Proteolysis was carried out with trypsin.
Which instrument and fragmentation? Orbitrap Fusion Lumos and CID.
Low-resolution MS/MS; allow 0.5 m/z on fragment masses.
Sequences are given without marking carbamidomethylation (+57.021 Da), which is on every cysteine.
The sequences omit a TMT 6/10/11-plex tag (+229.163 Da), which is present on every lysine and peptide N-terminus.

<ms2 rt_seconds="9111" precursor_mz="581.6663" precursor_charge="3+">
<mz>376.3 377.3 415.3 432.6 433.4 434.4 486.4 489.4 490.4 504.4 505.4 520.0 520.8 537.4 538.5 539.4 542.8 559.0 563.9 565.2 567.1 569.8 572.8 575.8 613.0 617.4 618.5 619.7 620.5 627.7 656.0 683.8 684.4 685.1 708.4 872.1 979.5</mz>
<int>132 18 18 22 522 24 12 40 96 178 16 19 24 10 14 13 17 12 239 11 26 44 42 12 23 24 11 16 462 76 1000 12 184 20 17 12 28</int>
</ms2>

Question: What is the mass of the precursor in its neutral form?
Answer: Evaluating 3 × (m/z − 1.00728) gives 1741.977 Da.

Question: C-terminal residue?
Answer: K = lysine.

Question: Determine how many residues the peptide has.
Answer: Residue count: 12.

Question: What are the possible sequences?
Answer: NNSYSLAFLAGK, very strong

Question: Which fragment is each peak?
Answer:
376.3  y1
377.3  y1 iso1
433.4  y2
434.4  y2 iso1
490.4  b7++
504.4  y3
505.4  y3 iso1
563.9  b8++
617.4  y4
618.5  y4 iso1
620.5  b9++
656.0  b10++
684.4  b11++
979.5  b7

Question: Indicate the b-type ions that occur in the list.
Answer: b7, b8, b9, b10 and b11.

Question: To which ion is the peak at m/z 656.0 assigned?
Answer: The ion b10++ accounts for m/z 656.0: the first 10 residues (NNSYSLAFLA), charge 2+.